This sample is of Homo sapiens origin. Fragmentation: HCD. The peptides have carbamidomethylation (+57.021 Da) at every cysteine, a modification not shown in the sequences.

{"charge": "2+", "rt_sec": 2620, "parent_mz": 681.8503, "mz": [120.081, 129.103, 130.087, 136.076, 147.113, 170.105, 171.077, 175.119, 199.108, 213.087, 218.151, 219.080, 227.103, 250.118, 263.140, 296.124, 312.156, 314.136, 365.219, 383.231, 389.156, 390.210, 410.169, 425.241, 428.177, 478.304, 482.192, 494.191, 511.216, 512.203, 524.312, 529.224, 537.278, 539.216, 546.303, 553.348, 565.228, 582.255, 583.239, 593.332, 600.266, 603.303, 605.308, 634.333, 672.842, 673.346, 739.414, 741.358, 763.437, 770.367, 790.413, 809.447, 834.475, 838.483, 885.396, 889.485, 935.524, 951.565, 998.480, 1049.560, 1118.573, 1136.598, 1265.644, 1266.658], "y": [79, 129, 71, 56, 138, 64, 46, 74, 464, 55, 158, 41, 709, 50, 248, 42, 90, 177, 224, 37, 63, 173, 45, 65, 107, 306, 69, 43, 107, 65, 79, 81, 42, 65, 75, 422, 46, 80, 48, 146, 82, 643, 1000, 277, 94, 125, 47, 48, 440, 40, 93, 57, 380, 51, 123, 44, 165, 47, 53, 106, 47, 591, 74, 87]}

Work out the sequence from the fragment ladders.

With m/z 681.8503 and charge 2+, the precursor has a neutral mass of 1361.686 Da.

Reading the y ions from the C-terminus, with water plus a proton (19.018) as the start:
y1 147.113: +128.095 = K
y2 218.151: +71.038 = A
y3 365.219: +147.068 = F
y4 478.304: +113.085 = L/I
y5 593.332: +115.028 = D
y7 763.437: +170.105 = a gap (could be A + V, or G + L/I, in either order)
y8 834.475: +71.038 = A
y9 935.524: +101.049 = T
y10 1049.560: +114.036 = N
y11 1136.598: +87.038 = S
y12 1265.644: +129.046 = E
From the last y ion up to MH+: 97.05 = P

With a proton (1.007) as the starting point, the b ladder from the N-terminus reads:
b2 227.103: +226.096 = a gap (could be E + P, in either order)
b3 314.136: +87.033 = S
b4 428.177: +114.041 = N
b5 529.224: +101.047 = T
b6 600.266: +71.042 = A
b8 770.367: +170.101 = a gap (could be A + V, or G + L/I, in either order)
b9 885.396: +115.029 = D
b10 998.480: +113.084 = L/I
MH+ less water exceeds the last b ion by 346.20, corresponding to an unassigned stretch

So far the sequence reads PESNTA<gap 170.101>DLFAK, with masses in place of the unread parts. L is written for L/I.

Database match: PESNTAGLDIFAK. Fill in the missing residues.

GL weighs 170.106, for the gap of 170.101.
The peptide's calculated mass is 1361.683 Da.

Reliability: high
Peak identities: b(2) (227.103) | y(11) (1136.598) | a(2) (199.108) | y(7) (763.437) | y(8) (834.475) | y(4) (478.304) | y(3) (365.219) | b(3) (314.136) | y(9) (935.524) | y(2) (218.151) | y(5) (593.332) | y(1) (147.113) | y(1)-H2O (129.103) | prec-H2O++ M+1 (673.346) | b(9) (885.396) | b(5)-H2O (511.216) | b(4) (428.177) | y(10) (1049.560) | prec-H2O++ (672.842) | y(12) M+1 (1266.658) | b(6) (600.266) | b(5) (529.224) | b(6)-H2O (582.255) | imm. F (120.081) | y(12) (1265.644) | y(1)-NH3 (130.087) | b(5)-NH3 (512.203) | b(10) (998.480) | b(6)-NH3 (583.239) | b(4)-H2O (410.169) | b(3)-H2O (296.124) | b(8) (770.367)